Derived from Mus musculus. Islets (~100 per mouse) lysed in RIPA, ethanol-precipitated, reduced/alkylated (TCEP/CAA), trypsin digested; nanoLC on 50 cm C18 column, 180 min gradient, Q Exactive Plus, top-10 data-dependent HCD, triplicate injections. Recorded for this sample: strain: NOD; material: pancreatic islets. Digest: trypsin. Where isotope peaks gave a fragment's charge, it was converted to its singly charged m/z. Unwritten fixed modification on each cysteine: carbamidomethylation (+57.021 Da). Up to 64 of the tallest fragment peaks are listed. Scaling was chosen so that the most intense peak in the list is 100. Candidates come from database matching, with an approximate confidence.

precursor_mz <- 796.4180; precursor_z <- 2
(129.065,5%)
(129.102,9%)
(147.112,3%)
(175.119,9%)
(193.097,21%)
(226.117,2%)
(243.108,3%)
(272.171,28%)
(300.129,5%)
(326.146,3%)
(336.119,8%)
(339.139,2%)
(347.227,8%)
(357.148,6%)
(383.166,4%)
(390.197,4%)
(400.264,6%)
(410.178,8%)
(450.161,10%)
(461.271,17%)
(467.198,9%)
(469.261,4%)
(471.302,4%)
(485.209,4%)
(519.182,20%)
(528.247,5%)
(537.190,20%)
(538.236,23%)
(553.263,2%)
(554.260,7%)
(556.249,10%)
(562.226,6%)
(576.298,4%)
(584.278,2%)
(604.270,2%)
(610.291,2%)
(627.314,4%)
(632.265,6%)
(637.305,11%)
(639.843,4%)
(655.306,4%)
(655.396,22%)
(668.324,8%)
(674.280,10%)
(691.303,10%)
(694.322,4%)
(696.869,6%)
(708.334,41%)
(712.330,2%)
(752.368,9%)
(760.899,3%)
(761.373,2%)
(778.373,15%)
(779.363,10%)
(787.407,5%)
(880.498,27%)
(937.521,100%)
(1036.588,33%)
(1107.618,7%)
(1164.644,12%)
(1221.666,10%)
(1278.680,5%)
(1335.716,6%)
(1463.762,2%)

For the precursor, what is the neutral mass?
The value is 1590.821 Da, the product of (m/z − 1.00728) and 2.

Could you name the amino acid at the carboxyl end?
R (arginine).

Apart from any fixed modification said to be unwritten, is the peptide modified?
No, none.

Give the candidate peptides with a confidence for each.
* AGAGGGGGAVGPQPSAKPR	near certain, 99%

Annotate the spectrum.
175.119 y1+, 272.171 y2+, 400.264 y3+, 471.302 y4+, 655.396 y6+, 880.498 y8+, 937.521 y9+, 469.261 y9++, 1036.588 y10+, 1107.618 y11+, 1164.644 y12+, 1221.666 y13+, 1278.680 y14+, 639.843 y14++, 1335.716 y15+, 696.869 y16++, 1463.762 y17+, 760.899 y18++, 129.065 b2+, 485.209 b8+, 556.249 b9+, 655.306 b10+, 712.330 b11+, 410.178 b7-H2O+, 467.198 b8-H2O+, 538.236 b9-H2O+, 637.305 b10-H2O+, 694.322 b11-H2O+, 528.247 a9+, 787.407 prec-H2O++, 226.117 int(PQ), 243.108 int(GAGG)